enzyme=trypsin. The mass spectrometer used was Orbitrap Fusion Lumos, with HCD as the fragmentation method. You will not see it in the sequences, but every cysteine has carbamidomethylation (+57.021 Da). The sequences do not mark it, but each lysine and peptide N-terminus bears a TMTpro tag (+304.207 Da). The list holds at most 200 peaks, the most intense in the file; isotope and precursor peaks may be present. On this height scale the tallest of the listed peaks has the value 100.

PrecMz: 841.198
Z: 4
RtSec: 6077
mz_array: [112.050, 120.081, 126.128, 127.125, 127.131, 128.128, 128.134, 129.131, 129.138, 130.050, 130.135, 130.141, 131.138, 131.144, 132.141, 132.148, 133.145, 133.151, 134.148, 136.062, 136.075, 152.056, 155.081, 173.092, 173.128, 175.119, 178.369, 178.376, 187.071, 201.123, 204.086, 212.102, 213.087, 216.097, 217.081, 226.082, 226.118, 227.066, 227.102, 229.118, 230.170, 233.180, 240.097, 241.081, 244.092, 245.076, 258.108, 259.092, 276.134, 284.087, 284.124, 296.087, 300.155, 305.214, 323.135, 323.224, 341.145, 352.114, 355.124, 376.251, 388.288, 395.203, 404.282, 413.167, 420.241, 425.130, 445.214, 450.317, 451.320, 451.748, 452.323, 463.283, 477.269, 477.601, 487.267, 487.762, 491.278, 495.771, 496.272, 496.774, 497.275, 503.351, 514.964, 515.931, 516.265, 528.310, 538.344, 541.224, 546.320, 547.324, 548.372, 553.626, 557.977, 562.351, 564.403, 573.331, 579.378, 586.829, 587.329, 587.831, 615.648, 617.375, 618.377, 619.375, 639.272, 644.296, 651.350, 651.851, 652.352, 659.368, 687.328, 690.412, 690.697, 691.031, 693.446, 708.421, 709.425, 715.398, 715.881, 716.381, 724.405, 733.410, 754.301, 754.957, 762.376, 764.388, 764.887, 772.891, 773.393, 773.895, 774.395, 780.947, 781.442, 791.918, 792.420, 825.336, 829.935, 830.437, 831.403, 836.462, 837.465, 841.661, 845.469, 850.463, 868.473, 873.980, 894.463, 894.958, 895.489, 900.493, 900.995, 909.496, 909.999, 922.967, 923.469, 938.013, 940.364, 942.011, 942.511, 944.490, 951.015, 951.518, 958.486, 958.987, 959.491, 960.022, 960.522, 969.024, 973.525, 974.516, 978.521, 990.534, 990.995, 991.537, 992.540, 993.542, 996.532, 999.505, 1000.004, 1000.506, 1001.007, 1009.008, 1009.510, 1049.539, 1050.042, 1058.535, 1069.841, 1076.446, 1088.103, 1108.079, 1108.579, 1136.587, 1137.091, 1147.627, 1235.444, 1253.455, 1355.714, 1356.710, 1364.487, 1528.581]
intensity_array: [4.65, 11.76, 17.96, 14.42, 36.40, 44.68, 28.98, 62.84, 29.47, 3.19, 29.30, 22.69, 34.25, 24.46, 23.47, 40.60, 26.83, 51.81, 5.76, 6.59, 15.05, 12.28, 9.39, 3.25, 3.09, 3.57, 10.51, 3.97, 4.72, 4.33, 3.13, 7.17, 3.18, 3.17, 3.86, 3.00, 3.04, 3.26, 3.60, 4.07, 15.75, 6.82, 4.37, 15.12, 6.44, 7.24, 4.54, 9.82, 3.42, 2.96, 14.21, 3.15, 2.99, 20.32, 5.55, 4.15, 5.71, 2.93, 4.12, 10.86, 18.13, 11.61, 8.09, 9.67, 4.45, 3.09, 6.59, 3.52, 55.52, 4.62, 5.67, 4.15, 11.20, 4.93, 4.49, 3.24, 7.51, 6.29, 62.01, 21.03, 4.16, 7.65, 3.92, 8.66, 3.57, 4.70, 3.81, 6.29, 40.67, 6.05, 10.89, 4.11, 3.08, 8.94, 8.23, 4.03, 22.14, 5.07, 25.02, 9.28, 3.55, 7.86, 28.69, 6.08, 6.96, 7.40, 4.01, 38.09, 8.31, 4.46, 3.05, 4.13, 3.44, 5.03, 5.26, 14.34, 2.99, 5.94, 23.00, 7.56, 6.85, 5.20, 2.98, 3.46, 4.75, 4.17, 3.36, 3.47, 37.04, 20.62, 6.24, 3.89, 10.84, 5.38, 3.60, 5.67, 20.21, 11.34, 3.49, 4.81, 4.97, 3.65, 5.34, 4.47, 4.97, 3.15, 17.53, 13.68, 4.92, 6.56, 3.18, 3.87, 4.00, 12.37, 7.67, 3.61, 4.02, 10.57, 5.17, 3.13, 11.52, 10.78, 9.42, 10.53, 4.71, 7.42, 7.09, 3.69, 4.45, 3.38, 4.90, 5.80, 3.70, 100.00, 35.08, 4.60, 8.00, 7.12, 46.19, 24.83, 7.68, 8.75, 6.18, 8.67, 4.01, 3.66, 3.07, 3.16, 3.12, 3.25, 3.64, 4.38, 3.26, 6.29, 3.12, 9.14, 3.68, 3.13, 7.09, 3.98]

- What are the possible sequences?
  AST[Phospho]PKEQDLEGATVVGVPGEEQK (prob. 0.90); or AS[Phospho]TPKEQDLEGATVVGVPGEEQK (prob. 0.05)

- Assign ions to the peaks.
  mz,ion
126.128,tag reporter
127.125,tag reporter
127.131,tag reporter
128.128,tag reporter
128.134,tag reporter
129.131,tag reporter
129.138,tag reporter
130.135,tag reporter
130.141,tag reporter
131.138,tag reporter
131.144,tag reporter
132.141,tag reporter
132.148,tag reporter
133.145,tag reporter
133.151,tag reporter
134.148,tag reporter
155.081,int PG
173.092,int AT
173.128,int TV-CO
187.071,int EG
201.123,int TV
216.097,int QD-CO
229.118,int DL
240.097,int EQ-H2O
241.081,int EE-H2O
244.092,int QD
258.108,int EQ
259.092,int EE
284.124,int PGE
300.155,int LEG
305.214,cleaved tag
376.251,b1
413.167,int PGEE
451.320,y1
452.323,y1 iso1
463.283,b2
487.267,y6-H2O++
487.762,y6-NH3++
496.272,y6++
496.774,y6++ iso1
497.275,y6++ iso2
538.344,b5-H3PO4++
541.224,int PGEEQ
546.320,b3-H3PO4
547.324,b3-H3PO4 iso1
562.351,y2-NH3
579.378,y2
587.329,b5++
587.831,b5++ iso1
644.296,b3
651.851,b6++
652.352,b6++ iso1
690.412,y3-H2O
708.421,y3
709.425,y3 iso1
715.398,y11-NH3++
715.881,b7++
716.381,b7++ iso1
724.405,b8-H3PO4++
764.388,b8-H2O++
764.887,b8-H2O++ iso1
773.393,b8++
773.895,b8++ iso1
774.395,b8++ iso2
780.947,b9-H3PO4++
829.935,b9++
830.437,b9++ iso1
837.465,y4
845.469,b10-H3PO4++
873.980,b11-H3PO4++
894.463,b10++
894.958,b10++ iso1
900.493,y15-NH3++
900.995,y15-NH3++ iso1
909.496,b12-H3PO4++
909.999,b12-H3PO4++ iso1
922.967,b11++
923.469,b11++ iso1
958.486,b12++
958.987,b12++ iso1
959.491,b12++ iso2
960.022,b13-H3PO4++
960.522,b13-H3PO4++ iso1
973.525,y6-H2O
974.516,y6-NH3
991.537,y6
992.540,y6 iso1
993.542,y6 iso2
1000.004,b13-H2O++
1000.506,b13-H2O++ iso1
1001.007,b13-H2O++ iso2
1009.008,b13++
1009.510,b13++ iso1
1049.539,b14-H2O++
1050.042,b14-H2O++ iso1
1058.535,b14++
1108.079,b15++
1108.579,b15++ iso1
1136.587,b16++
1137.091,b16++ iso1
1147.627,y8